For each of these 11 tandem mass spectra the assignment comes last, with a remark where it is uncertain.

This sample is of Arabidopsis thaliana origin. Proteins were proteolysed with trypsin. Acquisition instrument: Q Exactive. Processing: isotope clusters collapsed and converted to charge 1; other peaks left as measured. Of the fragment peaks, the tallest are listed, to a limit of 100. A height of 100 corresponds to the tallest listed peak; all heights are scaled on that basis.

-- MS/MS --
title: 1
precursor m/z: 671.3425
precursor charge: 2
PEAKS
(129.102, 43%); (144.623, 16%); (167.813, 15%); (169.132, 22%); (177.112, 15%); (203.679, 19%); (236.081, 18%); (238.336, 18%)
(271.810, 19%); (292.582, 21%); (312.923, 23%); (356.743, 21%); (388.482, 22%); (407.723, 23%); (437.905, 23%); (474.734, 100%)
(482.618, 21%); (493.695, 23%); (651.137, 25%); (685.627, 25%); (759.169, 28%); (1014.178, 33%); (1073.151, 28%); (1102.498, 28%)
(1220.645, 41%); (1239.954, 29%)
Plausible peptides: unidentified

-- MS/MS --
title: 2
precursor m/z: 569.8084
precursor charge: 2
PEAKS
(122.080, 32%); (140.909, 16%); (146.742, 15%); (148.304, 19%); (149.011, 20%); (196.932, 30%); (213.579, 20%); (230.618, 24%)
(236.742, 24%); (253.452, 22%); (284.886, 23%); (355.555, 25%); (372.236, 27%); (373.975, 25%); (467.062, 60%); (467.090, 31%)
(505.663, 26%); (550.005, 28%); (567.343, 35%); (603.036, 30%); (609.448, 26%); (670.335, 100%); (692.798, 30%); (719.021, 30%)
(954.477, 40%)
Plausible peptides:
#1 AIANVPPAEEK (confidence 55%)
Annotated peaks:
* 670.335 = y6
* 954.477 = y9

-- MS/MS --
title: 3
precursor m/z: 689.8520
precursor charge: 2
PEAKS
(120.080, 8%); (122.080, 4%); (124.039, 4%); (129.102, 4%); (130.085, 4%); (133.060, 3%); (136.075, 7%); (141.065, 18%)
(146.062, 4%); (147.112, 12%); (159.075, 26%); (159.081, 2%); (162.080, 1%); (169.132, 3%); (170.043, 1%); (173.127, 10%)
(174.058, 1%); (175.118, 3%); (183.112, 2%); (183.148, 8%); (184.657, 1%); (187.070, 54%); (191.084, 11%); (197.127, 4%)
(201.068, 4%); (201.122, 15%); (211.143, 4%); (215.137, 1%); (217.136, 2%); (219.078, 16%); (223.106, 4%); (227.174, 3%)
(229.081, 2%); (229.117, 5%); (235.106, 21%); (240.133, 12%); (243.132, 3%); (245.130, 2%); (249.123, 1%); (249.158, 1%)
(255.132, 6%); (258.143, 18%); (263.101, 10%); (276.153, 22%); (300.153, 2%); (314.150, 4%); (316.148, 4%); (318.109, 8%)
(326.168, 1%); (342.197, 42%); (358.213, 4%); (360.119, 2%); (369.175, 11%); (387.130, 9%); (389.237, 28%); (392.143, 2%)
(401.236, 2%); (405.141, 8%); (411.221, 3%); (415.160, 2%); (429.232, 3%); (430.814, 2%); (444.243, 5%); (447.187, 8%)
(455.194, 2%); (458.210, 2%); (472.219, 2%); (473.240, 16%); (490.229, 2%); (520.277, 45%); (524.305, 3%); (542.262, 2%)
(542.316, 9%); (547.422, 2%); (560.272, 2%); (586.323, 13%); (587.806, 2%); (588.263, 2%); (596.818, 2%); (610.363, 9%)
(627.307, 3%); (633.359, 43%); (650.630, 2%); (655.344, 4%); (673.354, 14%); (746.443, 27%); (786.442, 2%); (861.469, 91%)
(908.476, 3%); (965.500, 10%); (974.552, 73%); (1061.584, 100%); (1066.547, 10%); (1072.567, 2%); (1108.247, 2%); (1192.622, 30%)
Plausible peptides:
#1 GEMSLDILMIEK (confidence 99%)
Annotated peaks:
* 129.102 = y1-H2O
* 130.085 = y1-NH3
* 147.112 = y1
* 159.075 = a2
* 173.127 = internal-SL-CO
* 183.112 = internal-SL-H2O
* 187.070 = b2
* 191.084 = internal-MS-CO
* 201.068 = internal-MS-H2O
* 201.122 = internal-SL
* 215.137 = internal-IE-CO
* 217.136 = internal-LM-CO
* 219.078 = internal-MS
* 227.174 = internal-IL
* 229.117 = internal-LD
* 243.132 = internal-IE
* 245.130 = internal-LM
* 258.143 = y2-H2O
* 276.153 = y2
* 316.148 = internal-SLD
* 318.109 = b3
* 342.197 = internal-LDI
* 358.213 = internal-ILM
* 387.130 = b4-H2O
* 389.237 = y3
* 405.141 = b4
* 429.232 = internal-SLDI
* 447.187 = internal-MSLD
* 473.240 = internal-DILM
* 520.277 = y4
* 587.806 = y10-H2O 2+
* 596.818 = y10 2+
* 633.359 = y5
* 746.443 = y6
* 861.469 = y7
* 974.552 = y8
* 1061.584 = y9
* 1192.622 = y10

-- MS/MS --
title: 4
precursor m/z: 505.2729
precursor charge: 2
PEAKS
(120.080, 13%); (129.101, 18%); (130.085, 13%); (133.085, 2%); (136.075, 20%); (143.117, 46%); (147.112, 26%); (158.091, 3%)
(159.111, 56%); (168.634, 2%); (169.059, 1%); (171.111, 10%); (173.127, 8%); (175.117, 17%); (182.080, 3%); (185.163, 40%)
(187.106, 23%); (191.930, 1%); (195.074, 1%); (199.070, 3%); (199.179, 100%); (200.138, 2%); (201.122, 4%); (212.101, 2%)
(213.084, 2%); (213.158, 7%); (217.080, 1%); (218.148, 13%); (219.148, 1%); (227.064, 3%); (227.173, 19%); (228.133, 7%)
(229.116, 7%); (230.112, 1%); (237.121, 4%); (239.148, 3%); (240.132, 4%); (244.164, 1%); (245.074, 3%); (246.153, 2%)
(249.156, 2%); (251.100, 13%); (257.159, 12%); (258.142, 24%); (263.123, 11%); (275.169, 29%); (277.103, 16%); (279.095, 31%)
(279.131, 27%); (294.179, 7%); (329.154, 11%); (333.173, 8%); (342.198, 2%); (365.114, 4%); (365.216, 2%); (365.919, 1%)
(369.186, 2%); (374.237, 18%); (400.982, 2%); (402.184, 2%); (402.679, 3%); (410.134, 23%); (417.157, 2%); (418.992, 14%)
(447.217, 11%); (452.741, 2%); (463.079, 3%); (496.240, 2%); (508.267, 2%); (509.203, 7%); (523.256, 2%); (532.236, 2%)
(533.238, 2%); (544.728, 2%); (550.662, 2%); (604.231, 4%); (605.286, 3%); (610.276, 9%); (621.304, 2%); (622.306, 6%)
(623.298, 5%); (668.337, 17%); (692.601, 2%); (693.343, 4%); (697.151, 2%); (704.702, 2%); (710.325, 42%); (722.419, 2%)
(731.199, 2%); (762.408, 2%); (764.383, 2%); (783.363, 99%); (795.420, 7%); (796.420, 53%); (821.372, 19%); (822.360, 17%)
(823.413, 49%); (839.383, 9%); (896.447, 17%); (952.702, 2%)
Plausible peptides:
#1 LIDYMVQK (confidence 99%)
Annotated peaks:
* 129.101 = y1-H2O
* 130.085 = y1-NH3
* 136.075 = immonium Y
* 147.112 = y1
* 199.179 = a2
* 227.173 = b2
* 257.159 = y2-H2O
* 258.142 = y2-NH3
* 275.169 = y2
* 342.198 = b3
* 374.237 = y3
* 410.134 = internal-DYM
* 509.203 = internal-DYMV
* 668.337 = y5
* 783.363 = y6
* 896.447 = y7

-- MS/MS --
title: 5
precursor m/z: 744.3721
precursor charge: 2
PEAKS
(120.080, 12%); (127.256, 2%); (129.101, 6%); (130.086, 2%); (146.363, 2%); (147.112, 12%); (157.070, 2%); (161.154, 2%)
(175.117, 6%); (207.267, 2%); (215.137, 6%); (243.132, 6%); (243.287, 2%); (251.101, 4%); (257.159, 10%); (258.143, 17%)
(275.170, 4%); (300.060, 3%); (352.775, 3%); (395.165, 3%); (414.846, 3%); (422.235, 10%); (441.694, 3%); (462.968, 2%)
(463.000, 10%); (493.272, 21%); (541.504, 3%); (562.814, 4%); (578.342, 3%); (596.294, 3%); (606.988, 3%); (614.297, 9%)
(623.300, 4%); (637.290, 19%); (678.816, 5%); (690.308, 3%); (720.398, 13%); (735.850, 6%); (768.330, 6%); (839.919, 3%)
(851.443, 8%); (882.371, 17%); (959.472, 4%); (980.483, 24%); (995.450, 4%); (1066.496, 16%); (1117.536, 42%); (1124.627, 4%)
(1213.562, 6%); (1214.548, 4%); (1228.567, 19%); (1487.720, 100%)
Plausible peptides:
#1 IEQHEMNIAFQK (confidence 99%)
Annotated peaks:
* 120.080 = immonium F
* 129.101 = y1-H2O
* 130.086 = y1-NH3
* 147.112 = y1
* 215.137 = a2
* 243.132 = b2
* 257.159 = y2-H2O
* 258.143 = y2-NH3
* 275.170 = y2
* 395.165 = internal-EQH
* 422.235 = y3
* 441.694 = b7 2+
* 493.272 = y4
* 614.297 = y10-H2O 2+
* 623.300 = y10 2+
* 637.290 = b5
* 678.816 = y11-H2O 2+
* 720.398 = y6
* 735.850 = parent-NH3 2+
* 768.330 = b6
* 851.443 = y7
* 882.371 = b7
* 980.483 = y8
* 995.450 = b8
* 1066.496 = b9
* 1117.536 = y9
* 1213.562 = b10
* 1228.567 = y10-NH3
* 1487.720 = parent

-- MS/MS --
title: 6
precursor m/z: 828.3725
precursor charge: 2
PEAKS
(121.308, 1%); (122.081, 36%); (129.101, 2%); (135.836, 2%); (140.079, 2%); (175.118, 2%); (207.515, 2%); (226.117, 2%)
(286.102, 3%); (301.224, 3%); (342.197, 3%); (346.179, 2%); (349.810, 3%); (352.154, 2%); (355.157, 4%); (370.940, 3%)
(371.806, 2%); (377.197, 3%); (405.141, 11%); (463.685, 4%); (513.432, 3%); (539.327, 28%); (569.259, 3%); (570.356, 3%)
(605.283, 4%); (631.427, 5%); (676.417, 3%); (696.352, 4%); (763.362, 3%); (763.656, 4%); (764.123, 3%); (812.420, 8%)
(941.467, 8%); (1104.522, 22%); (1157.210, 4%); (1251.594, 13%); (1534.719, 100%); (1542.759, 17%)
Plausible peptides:
#1 M[Oxidation]EQFYEGTDGPPLR (confidence 90%)
Annotated peaks:
* 175.118 = y1
* 405.141 = b3
* 539.327 = y5
* 812.420 = y8
* 941.467 = y9
* 1104.522 = y10
* 1251.594 = y11

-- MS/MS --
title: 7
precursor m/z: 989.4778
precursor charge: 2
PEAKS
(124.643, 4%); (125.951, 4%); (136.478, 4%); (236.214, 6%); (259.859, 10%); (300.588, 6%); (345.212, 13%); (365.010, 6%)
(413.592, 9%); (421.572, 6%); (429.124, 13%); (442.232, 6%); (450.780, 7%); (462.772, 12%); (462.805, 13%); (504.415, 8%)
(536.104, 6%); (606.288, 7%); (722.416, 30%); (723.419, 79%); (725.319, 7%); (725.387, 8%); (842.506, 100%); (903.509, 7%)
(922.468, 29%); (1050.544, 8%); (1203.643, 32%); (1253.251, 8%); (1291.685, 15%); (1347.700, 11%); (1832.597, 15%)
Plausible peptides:
#1 DDESLAGSPALPSYMVPTK (confidence 60%)
Annotated peaks:
* 345.212 = y3
* 429.124 = b4-H2O
* 922.468 = y8
* 1203.643 = y11
* 1347.700 = y13

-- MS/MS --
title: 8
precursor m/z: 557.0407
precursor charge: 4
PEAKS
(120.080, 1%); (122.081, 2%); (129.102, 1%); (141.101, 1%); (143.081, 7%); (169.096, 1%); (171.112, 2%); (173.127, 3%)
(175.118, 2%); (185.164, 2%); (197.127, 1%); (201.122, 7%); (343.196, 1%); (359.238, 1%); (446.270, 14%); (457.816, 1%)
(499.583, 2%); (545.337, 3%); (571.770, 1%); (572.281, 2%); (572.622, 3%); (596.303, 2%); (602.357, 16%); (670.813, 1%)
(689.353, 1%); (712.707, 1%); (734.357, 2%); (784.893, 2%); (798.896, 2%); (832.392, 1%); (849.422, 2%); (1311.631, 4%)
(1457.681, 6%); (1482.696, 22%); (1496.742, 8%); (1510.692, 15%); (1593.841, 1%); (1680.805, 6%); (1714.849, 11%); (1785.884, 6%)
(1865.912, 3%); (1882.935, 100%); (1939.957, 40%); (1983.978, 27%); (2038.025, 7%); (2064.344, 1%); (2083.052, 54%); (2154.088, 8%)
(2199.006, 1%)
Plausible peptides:
#1 AAVTANENSAFQNPKEIHKR (confidence 90%)
Annotated peaks:
* 120.080 = immonium F
* 143.081 = b2
* 171.112 = internal-AV
* 173.127 = internal-VT-CO
* 175.118 = y1
* 201.122 = internal-VT
* 343.196 = b4
* 1785.884 = b17
* 1865.912 = y16-NH3
* 1882.935 = y16
* 1983.978 = y17
* 2083.052 = y18
* 2154.088 = y19

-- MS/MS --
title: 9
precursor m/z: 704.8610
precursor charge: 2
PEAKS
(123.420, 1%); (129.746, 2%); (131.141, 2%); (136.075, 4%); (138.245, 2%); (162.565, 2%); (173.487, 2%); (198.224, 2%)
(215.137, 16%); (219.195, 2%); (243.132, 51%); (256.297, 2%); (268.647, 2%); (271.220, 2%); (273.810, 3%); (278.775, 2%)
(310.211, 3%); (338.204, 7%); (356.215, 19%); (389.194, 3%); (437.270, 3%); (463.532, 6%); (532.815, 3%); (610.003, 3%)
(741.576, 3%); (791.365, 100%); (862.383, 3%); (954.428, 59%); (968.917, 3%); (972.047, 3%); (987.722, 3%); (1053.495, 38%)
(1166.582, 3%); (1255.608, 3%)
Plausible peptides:
#1 ELIVYPTGETMR (confidence 90%)
Annotated peaks:
* 136.075 = immonium Y
* 215.137 = a2
* 243.132 = b2
* 338.204 = b3-H2O
* 356.215 = b3
* 389.194 = y3-H2O
* 437.270 = b4-H2O
* 791.365 = y7
* 954.428 = y8
* 1053.495 = y9
* 1166.582 = y10

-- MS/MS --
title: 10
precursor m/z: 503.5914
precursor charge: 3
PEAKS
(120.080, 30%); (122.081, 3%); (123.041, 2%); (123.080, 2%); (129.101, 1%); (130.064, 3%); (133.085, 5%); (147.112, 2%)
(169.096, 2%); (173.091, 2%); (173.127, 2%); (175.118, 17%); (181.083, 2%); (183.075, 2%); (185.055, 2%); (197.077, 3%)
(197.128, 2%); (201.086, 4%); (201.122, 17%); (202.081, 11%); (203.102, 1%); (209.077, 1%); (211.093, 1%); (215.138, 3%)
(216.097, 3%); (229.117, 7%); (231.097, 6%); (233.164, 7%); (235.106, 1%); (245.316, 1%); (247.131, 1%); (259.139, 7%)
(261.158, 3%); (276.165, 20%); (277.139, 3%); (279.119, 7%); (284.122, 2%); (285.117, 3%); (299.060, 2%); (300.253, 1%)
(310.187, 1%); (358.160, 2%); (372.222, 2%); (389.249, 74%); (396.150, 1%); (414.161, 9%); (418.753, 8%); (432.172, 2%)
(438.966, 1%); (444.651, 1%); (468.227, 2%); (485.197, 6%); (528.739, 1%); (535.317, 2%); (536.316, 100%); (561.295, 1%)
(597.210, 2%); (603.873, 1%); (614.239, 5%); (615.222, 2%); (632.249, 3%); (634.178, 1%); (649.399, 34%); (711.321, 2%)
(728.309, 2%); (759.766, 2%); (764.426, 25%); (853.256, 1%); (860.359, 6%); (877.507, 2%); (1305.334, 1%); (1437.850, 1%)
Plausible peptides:
#1 SNTEAELDLFLTR (confidence 99%)
Annotated peaks:
* 120.080 = immonium F
* 173.091 = internal-EA-CO
* 175.118 = y1
* 183.075 = internal-EA-H2O
* 185.055 = b2-NH3
* 197.128 = internal-LT-H2O
* 201.086 = internal-EA
* 201.122 = internal-LD-CO
* 202.081 = b2
* 203.102 = internal-TE-CO
* 215.138 = internal-LT
* 216.097 = internal-NT
* 229.117 = internal-LD
* 231.097 = internal-TE
* 233.164 = internal-LF-CO
* 259.139 = y2-NH3
* 261.158 = internal-LF
* 276.165 = y2
* 285.117 = b3-H2O
* 358.160 = internal-ELD
* 372.222 = y3-NH3
* 389.249 = y3
* 414.161 = b4-H2O
* 432.172 = b4
* 485.197 = b5-H2O
* 536.316 = y4
* 614.239 = b6-H2O
* 615.222 = b6-NH3
* 632.249 = b6
* 649.399 = y5
* 728.309 = b7-NH3
* 764.426 = y6
* 860.359 = b8
* 877.507 = y7

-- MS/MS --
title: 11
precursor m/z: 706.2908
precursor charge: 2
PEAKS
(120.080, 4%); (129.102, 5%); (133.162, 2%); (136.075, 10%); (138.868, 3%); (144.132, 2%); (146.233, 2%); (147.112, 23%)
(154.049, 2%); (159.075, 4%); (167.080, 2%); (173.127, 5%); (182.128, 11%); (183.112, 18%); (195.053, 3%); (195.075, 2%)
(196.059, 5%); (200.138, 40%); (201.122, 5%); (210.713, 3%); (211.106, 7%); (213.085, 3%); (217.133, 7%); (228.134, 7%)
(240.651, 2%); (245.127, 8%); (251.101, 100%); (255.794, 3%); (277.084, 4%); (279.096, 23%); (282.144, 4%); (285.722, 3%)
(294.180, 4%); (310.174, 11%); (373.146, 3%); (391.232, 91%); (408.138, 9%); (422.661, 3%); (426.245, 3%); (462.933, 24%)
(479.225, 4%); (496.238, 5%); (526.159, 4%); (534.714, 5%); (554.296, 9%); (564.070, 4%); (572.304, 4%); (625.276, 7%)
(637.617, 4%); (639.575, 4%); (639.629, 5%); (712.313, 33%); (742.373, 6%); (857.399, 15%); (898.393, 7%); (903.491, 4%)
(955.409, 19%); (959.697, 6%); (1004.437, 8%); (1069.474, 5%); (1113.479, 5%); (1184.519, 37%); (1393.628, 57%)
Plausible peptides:
#1 DYEM[Oxidation]DTSYPFK (confidence 99%)
Annotated peaks:
* 120.080 = immonium F
* 129.102 = y1-H2O
* 136.075 = immonium Y
* 147.112 = y1
* 217.133 = internal-PF-CO
* 245.127 = internal-PF
* 251.101 = a2
* 277.084 = internal-EM[Oxidation]
* 279.096 = b2
* 294.180 = y2
* 391.232 = y3
* 408.138 = b3
* 554.296 = y4
* 742.373 = y6
* 857.399 = y7
* 1004.437 = y8
* 1069.474 = y9-CH4SO